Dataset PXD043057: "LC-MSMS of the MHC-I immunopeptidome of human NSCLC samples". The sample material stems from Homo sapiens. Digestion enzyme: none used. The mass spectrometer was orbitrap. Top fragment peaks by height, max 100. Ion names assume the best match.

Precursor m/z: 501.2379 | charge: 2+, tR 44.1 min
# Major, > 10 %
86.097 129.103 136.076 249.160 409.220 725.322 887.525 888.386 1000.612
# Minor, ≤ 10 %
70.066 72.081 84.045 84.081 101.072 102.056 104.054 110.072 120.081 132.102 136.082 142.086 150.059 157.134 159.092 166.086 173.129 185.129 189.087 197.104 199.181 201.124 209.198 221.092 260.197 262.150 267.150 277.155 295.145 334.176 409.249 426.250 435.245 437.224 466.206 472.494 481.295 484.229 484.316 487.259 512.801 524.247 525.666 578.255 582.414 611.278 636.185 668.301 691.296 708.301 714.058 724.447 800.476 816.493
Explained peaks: 166.09 y1 | 409.22 y3 | 524.25 y4 | 611.28 y5 | 668.30 y6 | 725.32 y7 | 888.39 y8 | 277.16 b2 | 334.18 b3 | 708.30 y7-NH3 | 249.16 a2 | 221.09 internal YG | 86.10 L/I immonium | 120.08 F immonium | 136.08 Y immonium
Hits:
1. IYGGSDSRF (0.99)
Mods: none | Elemental formula: C44H64N12O15 | Calculated monoisotopic mass: 1000.4614 Da | Precursor error: -0.2 ppm | Backbone bonds with an ion: 7 of 8 | From protein: Splicing factor 3B subunit 1 (SF3B1, O75533) | Residues: 43-51 | Protein's organism: Homo sapiens | Precursor neutral mass: 1000.461 Da